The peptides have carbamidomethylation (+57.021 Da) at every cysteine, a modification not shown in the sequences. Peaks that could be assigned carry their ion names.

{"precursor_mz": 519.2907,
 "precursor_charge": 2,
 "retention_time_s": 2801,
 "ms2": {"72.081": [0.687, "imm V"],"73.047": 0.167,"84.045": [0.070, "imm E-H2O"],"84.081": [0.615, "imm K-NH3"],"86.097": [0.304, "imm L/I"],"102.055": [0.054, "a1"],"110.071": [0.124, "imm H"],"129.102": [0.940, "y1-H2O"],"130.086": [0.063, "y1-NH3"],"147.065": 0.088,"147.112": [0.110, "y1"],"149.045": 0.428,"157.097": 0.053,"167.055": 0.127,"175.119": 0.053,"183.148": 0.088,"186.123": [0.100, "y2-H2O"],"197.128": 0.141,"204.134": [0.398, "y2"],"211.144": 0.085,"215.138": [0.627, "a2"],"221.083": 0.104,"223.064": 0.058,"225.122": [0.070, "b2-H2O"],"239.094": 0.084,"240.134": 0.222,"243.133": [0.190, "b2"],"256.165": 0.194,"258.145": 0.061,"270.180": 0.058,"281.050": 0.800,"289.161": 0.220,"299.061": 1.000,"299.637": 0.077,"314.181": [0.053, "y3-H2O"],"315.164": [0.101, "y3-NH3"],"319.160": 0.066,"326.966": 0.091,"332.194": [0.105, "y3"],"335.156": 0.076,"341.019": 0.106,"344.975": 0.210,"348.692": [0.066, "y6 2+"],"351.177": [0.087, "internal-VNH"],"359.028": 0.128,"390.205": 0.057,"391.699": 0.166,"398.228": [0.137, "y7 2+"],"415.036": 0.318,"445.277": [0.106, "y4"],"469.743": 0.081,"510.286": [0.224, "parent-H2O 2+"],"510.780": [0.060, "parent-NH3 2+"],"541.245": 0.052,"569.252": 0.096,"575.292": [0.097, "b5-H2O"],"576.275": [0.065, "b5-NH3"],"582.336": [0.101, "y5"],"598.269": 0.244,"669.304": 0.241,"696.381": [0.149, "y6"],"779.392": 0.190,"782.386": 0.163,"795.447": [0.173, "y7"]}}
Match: EIVNHIQGK (confident, 99%)
Matched intensity: 48%; Bond coverage: 7 of 8; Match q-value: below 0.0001; Measured neutral mass: 1036.567 Da; Order not shown by the fragments: E1-I2

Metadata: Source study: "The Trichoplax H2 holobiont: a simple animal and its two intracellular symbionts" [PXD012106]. Taxon: Trichoplax sp. H2. Sample details: material: whole animals. The digest was prepared with trypsin. Fragment spectra were generated by HCD and measured on Q Exactive.